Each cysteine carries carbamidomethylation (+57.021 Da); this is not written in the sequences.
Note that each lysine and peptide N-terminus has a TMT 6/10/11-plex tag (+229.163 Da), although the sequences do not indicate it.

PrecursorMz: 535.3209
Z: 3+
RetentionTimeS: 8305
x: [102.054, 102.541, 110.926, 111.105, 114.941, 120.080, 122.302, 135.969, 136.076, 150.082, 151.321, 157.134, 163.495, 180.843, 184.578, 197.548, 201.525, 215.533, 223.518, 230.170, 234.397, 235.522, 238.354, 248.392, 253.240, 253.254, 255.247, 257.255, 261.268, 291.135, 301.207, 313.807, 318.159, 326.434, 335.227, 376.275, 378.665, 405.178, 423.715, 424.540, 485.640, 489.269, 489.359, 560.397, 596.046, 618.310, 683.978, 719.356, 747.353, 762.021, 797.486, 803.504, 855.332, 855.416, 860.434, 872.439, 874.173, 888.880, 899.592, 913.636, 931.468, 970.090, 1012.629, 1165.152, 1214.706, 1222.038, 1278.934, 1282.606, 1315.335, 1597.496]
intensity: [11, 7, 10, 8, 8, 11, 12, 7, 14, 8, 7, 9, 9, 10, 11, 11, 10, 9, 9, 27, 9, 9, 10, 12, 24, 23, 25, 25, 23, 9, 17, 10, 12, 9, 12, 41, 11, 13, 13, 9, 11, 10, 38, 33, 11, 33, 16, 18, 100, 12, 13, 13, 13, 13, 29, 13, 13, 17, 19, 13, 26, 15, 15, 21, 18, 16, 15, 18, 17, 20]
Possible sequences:
1. AMGEELAIAIK (confidence 0.99)
Theoretical neutral mass: 1602.9421 Da
Matched intensity: 34%
Backbone bonds with an ion: 9 of 10
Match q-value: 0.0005
Protein: Translation initiation factor 5A (MGAL_10B070807, A0A8B6BUC5)
Location: 143-153
Measured neutral mass: 1602.941 Da
Interpreted peaks:
102.054 Imm-E
230.170 tag ion
301.207 b_1
376.275 y_1
489.269 b_3
489.359 y_2
560.397 y_3
618.310 b_4
719.356 a_5
747.353 b_5
860.434 b_6
931.468 b_7

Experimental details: Sample source (organism): Mytilus galloprovincialis. Sample details: material: oocytes; multiplexed conditions: seawater control, DMSO 1.5 M, ethylene glycol 1.5 M, each cryoprotectant with flash freezing or monitored slow freezing; fraction: 4. Enzymatic digestion was performed using trypsin. Spectra from LTQ Orbitrap Elite.